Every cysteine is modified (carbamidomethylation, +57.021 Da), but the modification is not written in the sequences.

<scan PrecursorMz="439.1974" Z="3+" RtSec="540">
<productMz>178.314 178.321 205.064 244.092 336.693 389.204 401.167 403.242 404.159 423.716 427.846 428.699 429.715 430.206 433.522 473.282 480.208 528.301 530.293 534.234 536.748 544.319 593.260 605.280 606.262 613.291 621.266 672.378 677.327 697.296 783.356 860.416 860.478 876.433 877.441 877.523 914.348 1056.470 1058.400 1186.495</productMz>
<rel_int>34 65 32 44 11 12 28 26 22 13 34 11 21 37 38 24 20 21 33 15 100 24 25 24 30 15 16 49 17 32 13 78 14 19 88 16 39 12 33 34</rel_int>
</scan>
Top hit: NELCYCGSGKK (99%)
Chemical formula: C53H86N16O19S2 | Calculated monoisotopic mass: 1314.5697 Da | Backbone bonds with an ion: 8 of 10 | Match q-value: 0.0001 | Order taken from the database: C6-G7, S8-G9
Peak annotations:
480.208 y8++
536.748 y9++
403.242 z4
783.356 z7
1056.470 z9
593.260 z10++
244.092 b2
534.234 c4
697.296 c5
914.348 c7
1058.400 c9
1186.495 c10
433.522 precursor-NH3+++
Likely also present: GM(ox)QAAQVR, charge 2, m/z 438.72; its peaks: b2 205.064, b4 404.159, y4 473.282, y5 544.319, y6 672.378

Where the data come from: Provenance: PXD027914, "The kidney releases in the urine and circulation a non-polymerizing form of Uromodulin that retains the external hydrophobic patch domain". Sample conditions: organism: Homo sapiens; method: Orbitrap Fusion Lumos, trypsin digest, EThcD. Cleavage enzyme: trypsin. Fragmentation was carried out by EThcD.